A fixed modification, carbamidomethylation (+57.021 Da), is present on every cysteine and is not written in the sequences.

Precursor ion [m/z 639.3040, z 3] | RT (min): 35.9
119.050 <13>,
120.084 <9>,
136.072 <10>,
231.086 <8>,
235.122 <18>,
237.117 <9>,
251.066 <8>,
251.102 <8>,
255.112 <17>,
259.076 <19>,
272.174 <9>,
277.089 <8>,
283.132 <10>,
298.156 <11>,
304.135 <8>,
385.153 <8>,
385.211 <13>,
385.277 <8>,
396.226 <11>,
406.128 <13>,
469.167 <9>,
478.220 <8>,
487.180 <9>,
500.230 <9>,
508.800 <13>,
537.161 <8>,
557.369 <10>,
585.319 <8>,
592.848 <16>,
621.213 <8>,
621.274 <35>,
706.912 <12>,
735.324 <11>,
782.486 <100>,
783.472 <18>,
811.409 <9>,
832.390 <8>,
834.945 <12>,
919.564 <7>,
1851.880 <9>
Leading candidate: M(ox)EEEVVS(ph)PHPQGLLVR - 0.90
Theoretical neutral mass: 1914.8911 Da; Intensity explained: 41%; Bonds covered: 6 of 15; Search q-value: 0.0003; Observed mass: 1914.890 Da
Peak assignments: 557.369 y5; 782.486 y7; 919.564 y8; 508.800 y9^2+; 277.089 b2; 406.128 b3; 592.848 y11-H3PO4^2+; 706.912 y13-H3PO4^2+; 811.409 y14-H2O^2+; 259.076 b2-H2O; 396.226 int. PQGL

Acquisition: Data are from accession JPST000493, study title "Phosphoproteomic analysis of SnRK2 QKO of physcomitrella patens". The sample: organism: Physcomitrella patens. The digesting enzyme was trypsin. The measurements were made on TripleTOF 5600.